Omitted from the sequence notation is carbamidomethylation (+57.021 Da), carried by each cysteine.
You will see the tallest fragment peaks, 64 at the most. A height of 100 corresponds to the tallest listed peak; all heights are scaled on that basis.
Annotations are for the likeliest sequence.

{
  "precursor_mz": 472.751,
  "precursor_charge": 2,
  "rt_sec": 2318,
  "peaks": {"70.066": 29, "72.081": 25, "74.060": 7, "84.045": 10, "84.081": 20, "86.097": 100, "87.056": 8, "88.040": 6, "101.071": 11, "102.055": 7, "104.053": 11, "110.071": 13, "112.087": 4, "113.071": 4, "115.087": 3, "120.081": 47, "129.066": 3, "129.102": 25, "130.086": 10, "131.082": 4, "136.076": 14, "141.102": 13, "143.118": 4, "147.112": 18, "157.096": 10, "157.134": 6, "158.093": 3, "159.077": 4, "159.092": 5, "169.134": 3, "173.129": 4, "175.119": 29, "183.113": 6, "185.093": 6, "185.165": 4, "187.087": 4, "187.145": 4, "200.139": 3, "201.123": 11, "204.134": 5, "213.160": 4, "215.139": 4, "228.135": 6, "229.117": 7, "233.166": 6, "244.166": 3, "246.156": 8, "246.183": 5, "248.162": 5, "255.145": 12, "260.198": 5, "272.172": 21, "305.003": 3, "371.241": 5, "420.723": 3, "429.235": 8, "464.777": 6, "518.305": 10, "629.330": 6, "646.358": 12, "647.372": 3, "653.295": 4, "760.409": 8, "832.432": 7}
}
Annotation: 175.119 y1 +R; 272.172 y2 +P; 371.241 y3 +V; 518.305 y4 +F; 646.358 y5 +Q; 760.409 y6 +N; 429.235 y7++ +P; 185.093 b2 +SP; 158.093 y1-NH3; 255.145 y2-NH3; 420.723 y7-NH3++; 157.096 a2; 70.066 immonium P; 72.081 immonium V; 84.045 immonium Q-NH3; 87.056 immonium N; 101.071 immonium Q; 112.087 immonium R-NH3; 120.081 immonium F
Peptide: SPNQFVPR
Assignment confidence: 99%
Modified residues: none; Calculated mass: 943.4876 Da; Backbone bonds with an ion: 7 of 7; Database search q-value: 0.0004; Measured neutral mass: 943.487 Da

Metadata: Digest: trypsin. For these measurements the instrument was Q Exactive HF-X and fragmentation was done by HCD.